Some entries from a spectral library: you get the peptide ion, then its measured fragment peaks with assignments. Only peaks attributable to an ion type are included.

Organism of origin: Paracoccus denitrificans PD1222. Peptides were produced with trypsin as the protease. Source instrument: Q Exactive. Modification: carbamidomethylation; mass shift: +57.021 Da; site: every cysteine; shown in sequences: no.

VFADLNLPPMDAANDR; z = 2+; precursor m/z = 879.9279
175.119 6% [y1] / 201.123 1% [int(DL-CO)] / 219.113 1% [int(FA)] / 219.149 9% [a2] / 228.134 6% [int(LN)] / 229.118 1% [int(DL)] / 247.144 9% [b2] / 300.156 2% [int(ADL)]
318.181 3% [b3] / 334.140 7% [int(FAD)] / 341.218 4% [int(LNL)] / 343.162 4% [int(DLN)] / 404.190 1% [y3] / 414.198 3% [int(ADLN)] / 433.208 7% [b4] / 441.178 2% [int(PPMD)]
445.193 1% [y8++] / 447.224 4% [int(FADL)] / 456.246 2% [int(DLNL)] / 475.228 1% [y4] / 493.722 8% [y9++] / 546.262 15% [y5] / 643.310 4% [b6-NH3] / 660.335 5% [b6]
661.284 2% [y6] / 755.408 1% [b7-H2O] / 756.397 2% [b7-NH3] / 773.418 8% [b7] / 889.382 9% [y8] / 968.425 4% [y9-H2O] / 969.416 4% [y9-NH3] / 986.437 100% [y9]
1099.521 11% [y10] / 1196.538 2% [y11-NH3] / 1213.565 11% [y11] / 1326.647 3% [y12] / 1441.672 2% [y13] / 1512.713 2% [y14]
Match confidence: very strong